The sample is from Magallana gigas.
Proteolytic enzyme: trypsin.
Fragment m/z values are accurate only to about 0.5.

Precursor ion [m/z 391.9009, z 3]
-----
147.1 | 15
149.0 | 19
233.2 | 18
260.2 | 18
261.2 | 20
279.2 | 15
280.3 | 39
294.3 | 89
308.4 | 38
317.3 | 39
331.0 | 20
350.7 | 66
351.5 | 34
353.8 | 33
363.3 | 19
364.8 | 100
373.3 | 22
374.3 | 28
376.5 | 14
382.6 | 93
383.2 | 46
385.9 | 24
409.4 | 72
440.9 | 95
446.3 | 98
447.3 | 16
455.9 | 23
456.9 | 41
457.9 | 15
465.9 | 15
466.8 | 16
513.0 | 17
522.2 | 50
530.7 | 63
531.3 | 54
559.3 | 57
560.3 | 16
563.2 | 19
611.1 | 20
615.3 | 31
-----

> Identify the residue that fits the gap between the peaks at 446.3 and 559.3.
A residue mass of 113.1, that of leucine or isoleucine (L/I), matches the observed gap of 113.0.

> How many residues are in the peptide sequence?
Length: 10 residues.

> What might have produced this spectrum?
IKEPFLEAVK (0.90); or EIMAIGSLVLK (0.05)
More than one sequence is compatible with the scan.

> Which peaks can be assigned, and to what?
- y1, 147.1
- y5^2, 280.3
- b5^2, 308.4
- y3, 317.3
- y6^2, 353.8
- b6^2, 364.8
- y4, 446.3
- y4 isotope, 447.3
- b8-18^2, 455.9
- y8^2, 466.8
- y9^2, 530.7
- y5, 559.3
- y5 isotope, 560.3
- b5, 615.3

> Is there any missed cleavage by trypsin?
1: after K2.

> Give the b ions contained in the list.
b5 and b6.

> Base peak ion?
m/z 364.8 is assigned as b6^2, that is, the first 6 residues (IKEPFL), charge 2+.